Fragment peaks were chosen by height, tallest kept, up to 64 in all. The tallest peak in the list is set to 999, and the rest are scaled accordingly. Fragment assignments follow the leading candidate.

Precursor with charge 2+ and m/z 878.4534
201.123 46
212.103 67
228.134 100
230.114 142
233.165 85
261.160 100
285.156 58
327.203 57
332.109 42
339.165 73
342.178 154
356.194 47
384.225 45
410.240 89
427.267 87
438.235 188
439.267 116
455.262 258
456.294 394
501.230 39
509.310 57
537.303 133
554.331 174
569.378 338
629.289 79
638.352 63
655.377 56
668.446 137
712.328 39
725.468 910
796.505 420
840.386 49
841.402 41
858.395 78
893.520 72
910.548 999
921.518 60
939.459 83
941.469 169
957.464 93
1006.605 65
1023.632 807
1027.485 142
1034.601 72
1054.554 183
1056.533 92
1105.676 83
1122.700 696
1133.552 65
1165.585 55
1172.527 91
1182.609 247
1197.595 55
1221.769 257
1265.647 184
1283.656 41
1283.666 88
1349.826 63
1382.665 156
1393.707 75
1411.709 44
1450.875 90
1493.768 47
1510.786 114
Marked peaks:
mz,ion
233.165,a2+
261.160,b2+
1172.527,y10+
1382.665,y12+
Putative peptide: IFLPIYDSLMSSQNK
Confidence: 60%

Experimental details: The sample is from Saccharomyces cerevisiae. Strep-Tactin affinity pull-down eluates reduced (TCEP), alkylated (IAA), S-trap tryptic digestion, OASIS desalting; nano-LC C18 (50 cm) 90 min gradient, data-dependent HCD on Orbitrap Fusion Lumos. Experimental condition: material: affinity pull-down eluate. The peptides come from proteins digested with trypsin. Acquired on Orbitrap Fusion Lumos. Peaks come from MaxQuant's processed lists, in which most multiply charged fragments are given as 1+.